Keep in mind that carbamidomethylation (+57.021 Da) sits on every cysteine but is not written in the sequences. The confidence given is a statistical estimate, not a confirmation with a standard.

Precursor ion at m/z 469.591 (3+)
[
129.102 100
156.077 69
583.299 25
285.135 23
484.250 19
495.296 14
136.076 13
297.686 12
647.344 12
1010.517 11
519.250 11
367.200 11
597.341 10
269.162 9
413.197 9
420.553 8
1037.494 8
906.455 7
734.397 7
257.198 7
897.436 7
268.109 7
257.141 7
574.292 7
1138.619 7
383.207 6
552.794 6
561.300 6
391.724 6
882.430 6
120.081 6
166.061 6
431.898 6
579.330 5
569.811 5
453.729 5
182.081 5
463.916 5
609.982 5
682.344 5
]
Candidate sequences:
- IKKMGDHLTNLH (prob. 99%)
Modifications: none
Elemental formula: C61H103N19O17S
Explained intensity: 47%
Bonds covered: 10 of 11
Taxon: Homo sapiens
Order not shown by the fragments: G5-D6
Ion assignments: y1 156.077; y10++ 583.299; y4 484.250; y11++ 647.344; y9++ 519.250; y5 597.341; y2 269.162; y9 1037.494; y8 906.455; y6 734.397; int. KK 257.198; y10-H2O++ 574.292; b10 1138.619; y3 383.207; b10-NH3++ 561.300; y11+++ 431.898; y5-H2O 579.330; b10++ 569.811; y8++ 453.729; prec-NH3+++ 463.916

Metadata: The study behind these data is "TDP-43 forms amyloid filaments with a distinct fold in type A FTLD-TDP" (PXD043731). Sample species: Homo sapiens. Enzyme: chymotrypsin. Measured on Orbitrap Eclipse (HCD).